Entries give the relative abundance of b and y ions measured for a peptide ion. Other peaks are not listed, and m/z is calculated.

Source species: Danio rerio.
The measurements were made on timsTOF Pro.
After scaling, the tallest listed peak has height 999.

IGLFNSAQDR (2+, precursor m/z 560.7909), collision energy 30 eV
284.197	904	b3
290.146	143	y2
418.204	571	y3
489.242	951	y4
576.274	619	y5
690.317	333	y6
837.385	999	y7
950.469	444	y8
1007.490	143	y9

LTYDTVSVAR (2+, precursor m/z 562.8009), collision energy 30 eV
246.156	999	y2
345.224	599	y3
432.257	150	y4
531.325	766	y5
632.373	833	y6
747.400	466	y7
910.463	716	y8
1011.511	866	y9

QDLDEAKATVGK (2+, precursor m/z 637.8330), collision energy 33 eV
244.093	274	b2
303.203	999	y3
357.177	353	b3
404.250	490	y4
472.204	118	b4
475.287	539	y5
601.246	255	b5
603.382	206	y6
672.284	118	b6
674.420	333	y7
803.462	578	y8
871.416	108	b8
918.489	245	y9
972.463	206	b9
1031.573	108	y10
1071.532	548	b10

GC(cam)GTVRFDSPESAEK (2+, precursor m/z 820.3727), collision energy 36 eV
276.155	461	y2
347.193	423	y3
434.225	788	y4
631.298	480	b6
660.320	538	y6
747.352	999	y7
862.379	192	y8
893.393	403	b8
980.425	615	b9
1493.633	500	b14

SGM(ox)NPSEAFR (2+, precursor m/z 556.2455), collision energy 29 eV
292.096	262	b3
393.224	587	y3
522.267	325	y4
609.299	450	y5
706.352	687	y6
719.266	287	b7
820.395	999	y7

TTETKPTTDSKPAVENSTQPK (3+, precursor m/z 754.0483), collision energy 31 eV
244.166	678	y2
332.145	250	b3
433.193	131	b4
473.272	119	y4
535.777	654	y10^2
561.288	285	b5
595.799	535	b11^2
599.825	547	y11^2
643.341	738	y12^2
644.325	488	b12^2
658.341	999	b6
679.844	488	b13^2
759.388	107	b7
803.389	535	y7
850.429	321	y16^2
850.921	380	b16^2
902.458	131	y8
973.495	107	y9
975.463	511	b9
1008.990	297	b19^2
1029.521	131	y19^2
1062.495	500	b10
1070.548	523	y10

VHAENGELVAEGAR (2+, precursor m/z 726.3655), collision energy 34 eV
237.135	574	b2
303.178	666	y3
308.172	777	b3
432.220	647	y4
437.214	721	b4
503.257	999	y5
551.257	518	b5
602.326	647	y6
608.279	92	b6
715.410	351	y7
737.321	833	b7
844.452	490	y8
850.405	157	b8
901.474	361	y9
949.474	268	b9
1015.517	481	y10
1020.511	185	b10
1144.559	83	y11
1149.553	407	b11
1206.575	83	b12
1215.596	518	y12
1352.655	472	y13

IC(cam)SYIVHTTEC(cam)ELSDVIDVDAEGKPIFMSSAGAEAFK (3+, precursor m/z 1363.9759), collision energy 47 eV
294.181	808	y2
524.217	850	b4
736.370	489	b6
867.421	531	y9
870.935	808	y17^2
873.429	425	b7
974.476	553	b8
977.983	531	y19^2
1363.665	999	y26^2
1364.597	213	b11
1368.131	935	b24^2

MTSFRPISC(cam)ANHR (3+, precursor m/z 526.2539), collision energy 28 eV
233.095	217	b2
312.152	348	b5^2
312.178	152	y2
329.148	244	y5^2
426.221	489	y3
477.732	527	y8^2
497.258	423	y4
555.783	228	y9^2
623.297	293	b5
629.317	630	y10^2
657.289	136	y5
672.833	999	y11^2
720.350	168	b6
723.357	315	y12^2
744.321	673	y6
833.434	233	b7
857.405	119	y7
920.466	119	b8
954.457	119	y8

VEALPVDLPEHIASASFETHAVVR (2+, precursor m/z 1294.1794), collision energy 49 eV
300.155	312	b3
373.256	336	y3
413.239	429	b4
444.293	273	y4
510.292	375	b5
581.352	453	y5
609.361	281	b6
682.399	203	y6
724.388	999	b7
811.442	390	y7
837.472	320	b8
958.510	172	y8
1045.542	234	y9
1063.567	437	b10
1116.580	226	y10
1200.626	86	b11
1203.612	78	y11
1274.649	78	y12
1313.710	172	b12